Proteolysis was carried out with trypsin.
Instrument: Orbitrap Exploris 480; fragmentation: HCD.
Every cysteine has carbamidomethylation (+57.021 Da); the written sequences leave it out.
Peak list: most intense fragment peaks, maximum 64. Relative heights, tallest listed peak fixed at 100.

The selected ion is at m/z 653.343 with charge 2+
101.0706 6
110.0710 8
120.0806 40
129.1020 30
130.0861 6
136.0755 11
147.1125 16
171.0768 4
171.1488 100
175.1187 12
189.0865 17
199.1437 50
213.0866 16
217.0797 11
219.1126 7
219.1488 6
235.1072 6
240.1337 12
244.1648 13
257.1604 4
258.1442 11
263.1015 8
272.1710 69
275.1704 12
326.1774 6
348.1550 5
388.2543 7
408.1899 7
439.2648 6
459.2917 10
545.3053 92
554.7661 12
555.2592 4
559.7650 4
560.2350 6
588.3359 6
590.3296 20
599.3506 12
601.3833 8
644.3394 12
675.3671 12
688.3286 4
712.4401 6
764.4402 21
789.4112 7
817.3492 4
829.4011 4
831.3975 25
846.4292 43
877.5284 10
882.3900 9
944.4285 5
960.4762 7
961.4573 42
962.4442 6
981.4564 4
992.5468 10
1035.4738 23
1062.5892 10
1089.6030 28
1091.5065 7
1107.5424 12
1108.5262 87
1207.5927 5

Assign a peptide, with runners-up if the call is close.
VVFNGNSEAIQK - 99%

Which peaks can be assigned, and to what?
101.0706 = imm. Q | 120.0806 = imm. F | 129.1020 = y1-18 | 130.0861 = y1-17 | 147.1125 = y1 | 171.1488 = a2 | 199.1437 = b2 | 257.1604 = y2-18 | 258.1442 = y2-17 | 275.1704 = y2 | 388.2543 = y3 | 459.2917 = y4 | 588.3359 = y5 | 644.3394 = precursor-18(2+) | 675.3671 = y6 | 789.4112 = y7 | 829.4011 = y8-17 | 846.4292 = y8 | 960.4762 = y9 | 1107.5424 = y10

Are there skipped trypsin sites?
None present.

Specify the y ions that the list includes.
y1, y2, y3, y4, y5, y6, y7, y8, y9 and y10.

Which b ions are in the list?
b2.

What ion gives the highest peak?
m/z 171.1488 is identified as a2, representing the first 2 residues (VV), charge 1+, minus CO.